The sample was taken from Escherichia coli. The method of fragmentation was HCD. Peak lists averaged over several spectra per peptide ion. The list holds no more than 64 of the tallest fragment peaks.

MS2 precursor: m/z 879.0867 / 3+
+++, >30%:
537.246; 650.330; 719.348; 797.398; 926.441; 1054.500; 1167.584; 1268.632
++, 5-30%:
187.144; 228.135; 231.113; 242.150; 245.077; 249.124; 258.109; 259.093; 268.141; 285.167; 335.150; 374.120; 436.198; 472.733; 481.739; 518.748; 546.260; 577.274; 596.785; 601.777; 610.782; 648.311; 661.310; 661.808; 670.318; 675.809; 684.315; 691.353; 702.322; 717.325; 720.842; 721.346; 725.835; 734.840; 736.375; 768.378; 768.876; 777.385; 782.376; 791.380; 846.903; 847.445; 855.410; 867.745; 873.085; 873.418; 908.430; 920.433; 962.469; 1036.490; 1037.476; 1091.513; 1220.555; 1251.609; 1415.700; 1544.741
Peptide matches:
1) QRYEAAKDEEFTLQEFLTTC[Carbamidomethyl]R - strong, 95%
Elemental formula: C114H175N31O39S
Calculated mass: 2634.2384 Da
Matched intensity: 88%
Protein match: Serine/threonine kinase YeaG (yeaG, P0ACY3)
Protein positions: 9-29
Species: Escherichia coli
Assigned peaks: 335.150 is y2 | 436.198 is y3 | 537.246 is y4 | 650.330 is y5 | 797.398 is y6 | 926.441 is y7 | 1054.500 is y8 | 1167.584 is y9 | 1268.632 is y10 | 1415.700 is y11 | 1544.741 is y12 | 285.167 is b2 | 577.274 is b4 | 648.311 is b5 | 719.348 is b6 | 847.445 is b7 | 962.469 is b8 | 481.739 is b8++ | 1091.513 is b9 | 546.260 is b9++ | 1220.555 is b10 | 610.782 is b10++ | 684.315 is b11++ | 734.840 is b12++ | 791.380 is b13++ | 855.410 is b14++ | 908.430 is y7-H2O | 1036.490 is y8-H2O | 1037.476 is y8-NH3 | 518.748 is y8-H2O++ | 1251.609 is y10-NH3 | 268.141 is b2-NH3 | 702.322 is b6-NH3 | 472.733 is b8-H2O++ | 601.777 is b10-H2O++ | 675.809 is b11-NH3++ | 725.835 is b12-H2O++ | 782.376 is b13-H2O++ | 846.903 is b14-NH3++ | 691.353 is a6 | 873.085 is precursor-H2O+++ | 873.418 is precursor-NH3+++ | 231.113 is int FT-H2O | 242.150 is int LQ | 245.077 is int DE | 249.124 is int FT | 258.109 is int QE | 259.093 is int EE | 374.120 is int DEE